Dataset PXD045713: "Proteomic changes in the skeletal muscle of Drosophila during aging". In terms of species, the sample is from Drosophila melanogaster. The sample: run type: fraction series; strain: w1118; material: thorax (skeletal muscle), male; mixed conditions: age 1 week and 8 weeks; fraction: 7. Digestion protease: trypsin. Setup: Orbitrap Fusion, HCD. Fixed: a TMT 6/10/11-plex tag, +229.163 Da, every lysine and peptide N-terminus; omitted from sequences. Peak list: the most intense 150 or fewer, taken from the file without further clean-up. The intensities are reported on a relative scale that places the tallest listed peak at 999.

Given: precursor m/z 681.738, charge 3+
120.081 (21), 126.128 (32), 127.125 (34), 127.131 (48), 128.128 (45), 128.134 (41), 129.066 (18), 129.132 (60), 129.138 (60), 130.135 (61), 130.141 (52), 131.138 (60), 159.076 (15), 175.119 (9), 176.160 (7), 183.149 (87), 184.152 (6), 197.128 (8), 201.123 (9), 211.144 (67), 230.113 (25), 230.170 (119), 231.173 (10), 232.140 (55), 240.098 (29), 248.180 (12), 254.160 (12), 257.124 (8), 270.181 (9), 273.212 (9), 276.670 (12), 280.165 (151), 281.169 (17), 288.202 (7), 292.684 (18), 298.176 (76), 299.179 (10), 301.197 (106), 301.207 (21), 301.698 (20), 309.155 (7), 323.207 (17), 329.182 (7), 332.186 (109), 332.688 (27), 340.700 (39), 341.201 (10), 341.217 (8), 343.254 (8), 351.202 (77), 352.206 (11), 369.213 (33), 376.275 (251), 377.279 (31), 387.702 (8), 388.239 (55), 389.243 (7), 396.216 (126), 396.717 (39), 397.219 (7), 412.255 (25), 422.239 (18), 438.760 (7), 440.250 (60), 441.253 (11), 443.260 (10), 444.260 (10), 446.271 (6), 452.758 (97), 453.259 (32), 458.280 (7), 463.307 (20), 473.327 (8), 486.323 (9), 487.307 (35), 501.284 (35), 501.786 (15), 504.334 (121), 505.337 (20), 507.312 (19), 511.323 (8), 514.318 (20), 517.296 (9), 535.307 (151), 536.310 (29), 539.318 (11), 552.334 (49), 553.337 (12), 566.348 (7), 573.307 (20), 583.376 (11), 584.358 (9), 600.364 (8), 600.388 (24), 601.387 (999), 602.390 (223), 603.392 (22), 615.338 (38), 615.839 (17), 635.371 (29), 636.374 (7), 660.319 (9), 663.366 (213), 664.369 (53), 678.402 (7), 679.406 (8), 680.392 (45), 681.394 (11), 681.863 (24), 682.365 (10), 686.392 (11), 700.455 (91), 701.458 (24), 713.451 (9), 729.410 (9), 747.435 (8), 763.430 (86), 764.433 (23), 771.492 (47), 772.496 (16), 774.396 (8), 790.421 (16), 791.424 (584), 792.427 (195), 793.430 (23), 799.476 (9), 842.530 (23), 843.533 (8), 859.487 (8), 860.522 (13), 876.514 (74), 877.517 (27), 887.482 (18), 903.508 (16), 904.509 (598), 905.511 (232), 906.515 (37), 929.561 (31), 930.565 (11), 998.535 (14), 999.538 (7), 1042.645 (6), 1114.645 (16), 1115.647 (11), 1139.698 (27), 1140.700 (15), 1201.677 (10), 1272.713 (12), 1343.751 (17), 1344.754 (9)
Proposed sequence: ASFQQLPLSAAVPQK [secure]
Modified residues: only the fixed ones | Bonds covered: 14 of 14 | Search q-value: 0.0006 | From protein: Transient receptor potential cation channel protein painless (pain, Q9W0Y6) | Location: 825-839 | Measured neutral mass: 2042.192 Da | Stretches of unproven order: none
Peak labels:
- immonium F, 120.081
- tag reporter, 126.128
- tag reporter, 127.125
- tag reporter, 127.131
- tag reporter, 128.128
- tag reporter, 128.134
- tag reporter, 129.132
- tag reporter, 129.138
- tag reporter, 130.135
- tag reporter, 130.141
- tag reporter, 131.138
- SA internal, 159.076
- LP-CO internal, 183.149
- LP-CO internal iso1, 184.152
- VP internal, 197.128
- LS internal, 201.123
- LP internal, 211.144
- SAA internal, 230.113
- cleaved tag, 230.170
- cleaved tag iso1, 231.173
- QQ internal, 257.124
- a1, 273.212
- PLS-H2O internal, 280.165
- PLS-H2O internal iso1, 281.169
- y3-NH3++, 292.684
- PLS internal, 298.176
- PLS internal iso1, 299.179
- y3++, 301.197
- b1, 301.207
- y3++ iso1, 301.698
- SAAV internal, 329.182
- PLSA internal, 369.213
- y1, 376.275
- y1 iso1, 377.279
- b2, 388.239
- b2 iso1, 389.243
- PLSAA internal, 440.250
- PLSAA internal iso1, 441.253
- y2-H2O, 486.323
- y2-NH3, 487.307
- y2, 504.334
- y2 iso1, 505.337
- a3, 507.312
- b3-H2O, 517.296
- b3, 535.307
- b3 iso1, 536.310
- PLSAAV internal, 539.318
- y3-H2O, 583.376
- y3-NH3, 584.358
- y3, 601.387
- y3 iso1, 602.390
- y3 iso2, 603.392
- a4, 635.371
- a4 iso1, 636.374
- b4, 663.366
- b4 iso1, 664.369
- y4, 700.455
- y4 iso1, 701.458
- a5, 763.430
- a5 iso1, 764.433
- y5, 771.492
- y5 iso1, 772.496
- b5-NH3, 774.396
- b5, 791.424
- b5 iso1, 792.427
- b5 iso2, 793.430
- y6, 842.530
- y6 iso1, 843.533
- a6, 876.514
- a6 iso1, 877.517
- b6-NH3, 887.482
- b6, 904.509
- b6 iso1, 905.511
- b6 iso2, 906.515
- y7, 929.561
- y7 iso1, 930.565
- y8, 1042.645
- b8, 1114.645
- b8 iso1, 1115.647
- y9, 1139.698
- y9 iso1, 1140.700
- b9, 1201.677
- b10, 1272.713
- b11, 1343.751
- b11 iso1, 1344.754